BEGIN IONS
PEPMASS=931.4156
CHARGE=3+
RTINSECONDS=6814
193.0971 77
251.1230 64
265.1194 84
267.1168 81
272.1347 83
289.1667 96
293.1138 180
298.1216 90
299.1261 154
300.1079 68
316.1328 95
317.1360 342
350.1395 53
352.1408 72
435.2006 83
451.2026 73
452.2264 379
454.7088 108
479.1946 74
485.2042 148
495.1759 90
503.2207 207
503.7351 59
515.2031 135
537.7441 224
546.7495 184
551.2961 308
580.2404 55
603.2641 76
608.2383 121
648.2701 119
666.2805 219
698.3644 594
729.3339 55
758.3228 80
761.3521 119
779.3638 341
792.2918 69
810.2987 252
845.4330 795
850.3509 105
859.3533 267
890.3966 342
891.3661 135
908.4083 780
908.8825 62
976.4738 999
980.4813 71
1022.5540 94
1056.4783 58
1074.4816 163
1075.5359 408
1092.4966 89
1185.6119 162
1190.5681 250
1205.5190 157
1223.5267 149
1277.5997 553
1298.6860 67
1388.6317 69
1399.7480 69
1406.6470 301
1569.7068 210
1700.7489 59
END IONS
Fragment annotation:
ion	m/z
y3	452.23
y4	551.30
y5	698.36
y6	845.43
y7	976.47
y8	1075.54
y9	1190.57
y10	1277.60
y11	1406.65
y12	1569.71
y13	1700.75
b2	317.14
b3	503.22
b4	666.28
b5	779.36
b6	908.41
b6^2	454.71
b8	1092.50
b8^2	546.75
b9	1223.53
b11^2	758.32
b13^2	859.35
b14^2	908.88
y2-NH3	272.13
y3-NH3	435.20
y11-H2O	1388.63
b2-H2O	299.13
b3-H2O	485.20
b4-H2O	648.27
b5-H2O	761.35
b6-H2O	890.40
b8-H2O	1074.48
b8-H2O^2	537.74
b9-H2O	1205.52
b9-H2O^2	603.26
b13-H2O^2	850.35
internal YE-CO	265.12
internal YE	293.11
internal PSM-H2O	298.12
internal PSM	316.13
internal PSMY	479.19
internal YESD	495.18
internal PSMYE	608.24
Best match: [Acetyl]-HHWYLEPSMYESDVMFFVYNR 0.70

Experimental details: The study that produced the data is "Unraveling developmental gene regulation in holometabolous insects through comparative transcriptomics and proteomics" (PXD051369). Source species: Bombyx mori. Experimental condition: material: whole animal; time: pupa, day 3 post-pupation; stage: pupa. Digestion was done with trypsin. MS2 spectra: HCD, acquired on Orbitrap Exploris 480.